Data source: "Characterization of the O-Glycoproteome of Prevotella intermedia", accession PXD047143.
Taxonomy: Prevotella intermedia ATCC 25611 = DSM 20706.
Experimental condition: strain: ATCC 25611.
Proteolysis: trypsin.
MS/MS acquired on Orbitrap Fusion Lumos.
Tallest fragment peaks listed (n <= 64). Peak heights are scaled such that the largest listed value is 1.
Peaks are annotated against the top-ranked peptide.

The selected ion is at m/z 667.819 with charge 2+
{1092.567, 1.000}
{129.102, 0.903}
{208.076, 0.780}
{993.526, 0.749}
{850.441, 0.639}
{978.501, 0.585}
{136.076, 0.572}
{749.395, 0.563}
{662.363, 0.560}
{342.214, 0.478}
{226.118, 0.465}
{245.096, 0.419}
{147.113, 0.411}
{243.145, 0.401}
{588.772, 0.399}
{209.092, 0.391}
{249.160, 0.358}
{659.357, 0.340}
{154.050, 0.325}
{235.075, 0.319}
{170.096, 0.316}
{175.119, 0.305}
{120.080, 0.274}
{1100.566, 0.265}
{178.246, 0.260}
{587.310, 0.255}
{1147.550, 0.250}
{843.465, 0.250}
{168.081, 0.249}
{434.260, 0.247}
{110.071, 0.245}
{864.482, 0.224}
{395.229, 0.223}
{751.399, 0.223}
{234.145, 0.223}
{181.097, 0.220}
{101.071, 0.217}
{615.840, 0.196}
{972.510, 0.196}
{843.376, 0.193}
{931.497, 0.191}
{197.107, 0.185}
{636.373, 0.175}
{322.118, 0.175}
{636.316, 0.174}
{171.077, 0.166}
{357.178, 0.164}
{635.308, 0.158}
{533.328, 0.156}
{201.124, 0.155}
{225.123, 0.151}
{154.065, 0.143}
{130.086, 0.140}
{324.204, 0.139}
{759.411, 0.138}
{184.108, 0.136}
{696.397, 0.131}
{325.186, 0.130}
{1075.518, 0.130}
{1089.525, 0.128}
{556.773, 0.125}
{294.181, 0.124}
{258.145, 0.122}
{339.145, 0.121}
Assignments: 147.113 -> y1 +K, 234.145 -> y2 +S, 434.260 -> y4 +TV, 533.328 -> y5 +V, 696.397 -> y6 +Y, 843.465 -> y7 +F, 972.510 -> y8 +E, 1100.566 -> y9 +Q, 235.075 -> b2 +SM[+15.9949], 129.102 -> y1-H2O, 130.086 -> y1-NH3, 171.077 -> b2-CH4SO, 101.071 -> Imm-Q, 120.080 -> Imm-F, 136.076 -> Imm-Y
Proposed sequence: SM[+15.9949]QEFYVTVSK
Confidence: 99%
Molecular formula: C59H91N13O20S | Monoisotopic mass: 1333.6224 Da | Precursor neutral mass: 1333.623 Da | Residues the ladder does not order: S1-M2, T8-V9